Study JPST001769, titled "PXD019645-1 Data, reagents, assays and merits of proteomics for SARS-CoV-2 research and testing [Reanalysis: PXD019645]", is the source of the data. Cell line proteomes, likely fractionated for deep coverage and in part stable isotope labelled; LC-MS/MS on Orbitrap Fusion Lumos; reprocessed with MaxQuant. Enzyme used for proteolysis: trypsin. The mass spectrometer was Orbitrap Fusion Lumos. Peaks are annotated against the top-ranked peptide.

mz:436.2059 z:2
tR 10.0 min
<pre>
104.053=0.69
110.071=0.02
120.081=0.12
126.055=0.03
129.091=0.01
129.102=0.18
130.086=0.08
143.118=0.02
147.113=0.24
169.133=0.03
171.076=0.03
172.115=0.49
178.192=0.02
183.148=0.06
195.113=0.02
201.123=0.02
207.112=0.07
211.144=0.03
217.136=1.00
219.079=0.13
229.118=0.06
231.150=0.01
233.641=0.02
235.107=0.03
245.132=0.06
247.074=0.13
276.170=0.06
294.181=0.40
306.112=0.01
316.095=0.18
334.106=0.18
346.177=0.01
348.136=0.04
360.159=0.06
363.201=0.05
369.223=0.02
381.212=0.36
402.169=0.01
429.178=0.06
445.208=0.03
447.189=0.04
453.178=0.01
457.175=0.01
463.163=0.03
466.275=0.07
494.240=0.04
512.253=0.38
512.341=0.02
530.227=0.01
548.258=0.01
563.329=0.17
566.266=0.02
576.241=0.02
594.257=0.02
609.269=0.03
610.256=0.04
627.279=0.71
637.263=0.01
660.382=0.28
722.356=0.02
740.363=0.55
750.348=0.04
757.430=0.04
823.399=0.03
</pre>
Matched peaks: [(104.053, "imm M"), (120.081, "imm F"), (129.102, "y1-H2O"), (130.086, "y1-NH3"), (147.113, "y1"), (201.123, "int(LD-CO)"), (207.112, "int(SF-CO)"), (217.136, "a2"), (219.079, "int(MS)"), (229.118, "int(LD)"), (235.107, "int(SF)"), (245.132, "b2"), (247.074, "int(DM)"), (276.170, "y2-H2O"), (294.181, "y2"), (316.095, "int(DMS-H2O)"), (334.106, "int(DMS)"), (360.159, "b3"), (363.201, "y3-H2O"), (381.212, "y3"), (447.189, "int(LDMS)"), (494.240, "y4-H2O"), (512.253, "y4"), (609.269, "y5-H2O"), (610.256, "y5-NH3"), (627.279, "y5"), (722.356, "y6-H2O"), (740.363, "y6")]
Peptide matches:
1. MLDMSFK (99%)
Modified residues: none; Elemental formula: C38H62N8O11S2; Share of listed intensity explained: 77%; Backbone bonds with an ion: 6 of 6; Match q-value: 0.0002; Measured neutral mass: 870.397 Da; Residues whose order the peaks leave open: none